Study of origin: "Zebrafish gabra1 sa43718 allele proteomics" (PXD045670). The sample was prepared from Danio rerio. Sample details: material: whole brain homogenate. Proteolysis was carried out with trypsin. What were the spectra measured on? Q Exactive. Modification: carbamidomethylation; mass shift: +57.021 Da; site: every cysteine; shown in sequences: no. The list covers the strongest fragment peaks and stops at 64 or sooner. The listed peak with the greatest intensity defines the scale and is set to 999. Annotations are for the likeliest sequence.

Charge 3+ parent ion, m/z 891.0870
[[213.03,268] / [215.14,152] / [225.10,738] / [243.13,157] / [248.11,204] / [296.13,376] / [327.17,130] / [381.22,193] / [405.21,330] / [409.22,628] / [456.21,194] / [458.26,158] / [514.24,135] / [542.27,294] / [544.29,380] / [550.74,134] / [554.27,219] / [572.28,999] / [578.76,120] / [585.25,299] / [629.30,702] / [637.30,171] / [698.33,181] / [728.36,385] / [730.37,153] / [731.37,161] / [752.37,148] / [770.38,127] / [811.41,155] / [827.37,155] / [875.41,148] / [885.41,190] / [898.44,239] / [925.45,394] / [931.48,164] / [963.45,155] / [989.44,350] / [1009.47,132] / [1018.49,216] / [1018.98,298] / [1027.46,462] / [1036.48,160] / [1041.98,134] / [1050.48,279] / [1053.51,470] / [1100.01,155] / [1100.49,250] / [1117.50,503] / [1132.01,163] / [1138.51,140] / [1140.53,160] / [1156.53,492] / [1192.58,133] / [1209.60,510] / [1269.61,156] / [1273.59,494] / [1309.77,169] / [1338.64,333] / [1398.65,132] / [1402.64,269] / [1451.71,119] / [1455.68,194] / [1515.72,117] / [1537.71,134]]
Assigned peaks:
* 572.28 = b5
* 225.10 = b2
* 629.30 = y5
* 409.22 = b4
* 1209.60 = y11-CH4SO
* 1117.50 = y9
* 1273.59 = y11
* 1156.53 = b10
* 1053.51 = y9-CH4SO
* 925.45 = y8-CH4SO
* 728.36 = y6
* 544.29 = a5
* 296.13 = b3
* 989.44 = y8
* 1338.64 = y12-CH4SO
* 405.21 = y3
* 585.25 = internal PTQEE
* 1018.98 = y18-CH4SO(2+) isotope
* 542.27 = y4
* 1050.48 = y18(2+)
* 1402.64 = y12
* 898.44 = b8
* 554.27 = b5-H2O
* 1018.49 = y18-CH4SO(2+)
* 1455.68 = b13
* 456.21 = internal PTQE
* 381.22 = a4
* 885.41 = p-NH3(3+)
* 698.33 = internal PTQEEL
* 637.30 = y11(2+)
* 1132.01 = y19(2+)
* 243.13 = internal EL
* 1269.61 = b11
* 1100.01 = y19-CH4SO(2+)
* 811.41 = y7-CH4SO
* 215.14 = internal EL-CO
* 875.41 = y7
* 752.37 = b7-H2O
* 1138.51 = b10-H2O
* 514.24 = b9(2+)
* 1537.71 = b14-NH3
* 550.74 = y9-NH3(2+)
* 1041.98 = y18-NH3(2+)
* 1009.47 = b9-H2O
* 1398.65 = b12
* 327.17 = internal PTQ
* 770.38 = b7
* 578.76 = b10(2+)
* 1451.71 = y13-CH4SO
* 1515.72 = y13
Putative peptide: HSAIYPTQEELEGVQNM[Oxidation]VSHTER
How sure: 99%
Not ruled out: none close
Elemental formula: C112H175N33O41S; Error: +1.8 ppm; Explained intensity: 84%; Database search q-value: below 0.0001; Neutral mass: 2670.239 Da; Residues whose order the peaks leave open: H1-S2, P6-T7, T21-R23